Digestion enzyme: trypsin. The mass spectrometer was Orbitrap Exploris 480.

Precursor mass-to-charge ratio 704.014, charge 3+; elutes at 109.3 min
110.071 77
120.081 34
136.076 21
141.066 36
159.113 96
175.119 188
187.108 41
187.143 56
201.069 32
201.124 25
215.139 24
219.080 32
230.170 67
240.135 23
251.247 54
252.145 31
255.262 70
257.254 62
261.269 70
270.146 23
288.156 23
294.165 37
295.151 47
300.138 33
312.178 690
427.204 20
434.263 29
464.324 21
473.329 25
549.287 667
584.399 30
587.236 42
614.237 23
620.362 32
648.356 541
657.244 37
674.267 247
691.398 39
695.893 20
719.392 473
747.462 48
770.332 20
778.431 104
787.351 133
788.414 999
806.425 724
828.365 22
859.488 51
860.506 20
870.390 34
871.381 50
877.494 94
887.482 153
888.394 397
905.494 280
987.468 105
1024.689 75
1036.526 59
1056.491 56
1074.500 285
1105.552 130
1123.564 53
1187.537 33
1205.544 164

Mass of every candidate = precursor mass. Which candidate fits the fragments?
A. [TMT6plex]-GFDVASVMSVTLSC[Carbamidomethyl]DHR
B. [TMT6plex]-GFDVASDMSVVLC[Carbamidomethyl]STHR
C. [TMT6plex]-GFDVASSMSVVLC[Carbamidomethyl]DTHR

A

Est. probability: 0.99
Annotation: y1 +R at 175.119, y2 +H at 312.178, y3 +D at 427.204, y4 +C[Carbamidomethyl] at 587.236, y5 +S at 674.267, y6 +L at 787.351, y7 +T at 888.394, y8 +V at 987.468, y9 +S at 1074.500, y10 +M at 1205.544, b2 +[TMT6plex]-GF at 434.263, b3 +D at 549.287, b4 +V at 648.356, b5 +A at 719.392, b6 +S at 806.425, b7 +V at 905.494, b8 +M at 1036.526, b9 +S at 1123.564, y2-H2O at 294.165, y2-NH3 at 295.151, y5-NH3 at 657.244, y6-NH3 at 770.332, y7-H2O at 870.390, y7-NH3 at 871.381, y9-H2O at 1056.491, y10-H2O at 1187.537, b6-H2O at 788.414, b7-H2O at 887.482, b9-H2O at 1105.552, a4 at 620.362, a5 at 691.398, a6 at 778.431, a7 at 877.494, SV-CO internal at 159.113, SV internal at 187.108, TL-CO internal at 187.143, MS-H2O internal at 201.069, VT internal at 201.124, TL internal at 215.139, MS internal at 219.080, SVT-H2O internal at 270.146, SVT internal at 288.156, Imm-H at 110.071, Imm-F at 120.081, tag ion at 230.170